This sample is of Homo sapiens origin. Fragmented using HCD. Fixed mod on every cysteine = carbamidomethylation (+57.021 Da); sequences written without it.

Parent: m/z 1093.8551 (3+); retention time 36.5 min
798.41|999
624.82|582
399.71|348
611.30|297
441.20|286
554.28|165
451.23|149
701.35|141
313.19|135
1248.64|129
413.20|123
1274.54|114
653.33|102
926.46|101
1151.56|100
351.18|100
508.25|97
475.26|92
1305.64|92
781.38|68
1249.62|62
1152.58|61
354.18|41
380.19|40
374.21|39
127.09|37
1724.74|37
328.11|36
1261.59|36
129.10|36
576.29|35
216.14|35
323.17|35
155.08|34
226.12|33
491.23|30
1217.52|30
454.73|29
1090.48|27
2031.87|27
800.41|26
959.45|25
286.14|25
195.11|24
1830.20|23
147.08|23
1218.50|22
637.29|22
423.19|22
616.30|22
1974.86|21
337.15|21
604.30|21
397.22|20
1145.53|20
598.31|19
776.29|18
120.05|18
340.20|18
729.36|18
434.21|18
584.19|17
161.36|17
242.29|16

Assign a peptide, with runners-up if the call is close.
[Gln->pyro-Glu]-QSEILGFPSKPSTMETEEGPPQQPPETRAQ (confident, 99%)

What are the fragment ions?
127.09 [internal-GP-28]; 147.08 [y1]; 155.08 [internal-GP]; 195.11 [internal-PP]; 216.14 [internal-SK]; 226.12 [internal-PQ]; 286.14 [internal-PST]; 313.19 [internal-PSK]; 323.17 [internal-PPQ]; 328.11 [b3]; 351.18 [y6^2]; 354.18 [internal-PQQ]; 374.21 [y3]; 380.19 [internal-GPPQ]; 399.71 [y7^2]; 413.20 [a4]; 423.19 [b4-18]; 441.20 [b4]; 451.23 [internal-PPQQ]; 454.73 [y8-18^2]; 475.26 [y4]; 554.28 [b5]; 576.29 [y10^2]; 604.30 [y5]; 611.30 [b6]; 616.30 [y11-17^2]; 624.82 [y11^2]; 653.33 [y12^2]; 701.35 [y6]; 781.38 [y7-17]; 798.41 [y7]; 926.46 [y8]; 1248.64 [y11]; 1261.59 [y23^2]; 1305.64 [y12]

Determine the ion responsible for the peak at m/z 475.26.
The peak at m/z 475.26 is y4: the last 4 residues (TRAQ), charge 1+.